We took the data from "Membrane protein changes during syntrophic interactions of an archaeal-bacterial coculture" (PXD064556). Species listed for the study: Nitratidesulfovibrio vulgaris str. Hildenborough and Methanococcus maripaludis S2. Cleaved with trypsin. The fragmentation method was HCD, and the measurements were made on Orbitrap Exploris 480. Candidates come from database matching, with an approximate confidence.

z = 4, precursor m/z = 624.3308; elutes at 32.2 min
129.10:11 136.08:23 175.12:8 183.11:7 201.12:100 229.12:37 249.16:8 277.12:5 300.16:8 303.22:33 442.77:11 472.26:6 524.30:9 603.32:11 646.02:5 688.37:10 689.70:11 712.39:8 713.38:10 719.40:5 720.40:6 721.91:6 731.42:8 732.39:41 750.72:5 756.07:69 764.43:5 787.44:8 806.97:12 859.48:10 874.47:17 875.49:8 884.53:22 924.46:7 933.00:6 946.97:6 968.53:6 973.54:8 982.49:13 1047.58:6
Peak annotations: 175.12 y1; 303.22 y2; 603.32 y5; 731.42 y6; 859.48 y7; 721.91 y13^2; 806.97 y15^2; 875.49 y16^2; 933.00 y17^2; 968.53 y18^2; 646.02 y18^3; 689.70 y19^3; 713.38 y20^3; 732.39 y21^3; 756.07 y22^3; 229.12 b2; 300.16 b3; 201.12 a2
Putative peptide: DLAGAMADHGISIAQAIQKGQDKR
How sure: 99%
Mass error: +7.3 ppm
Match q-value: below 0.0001
From protein: Homoserine dehydrogenase (hom, Q72DN9)
Observed mass: 2493.294 Da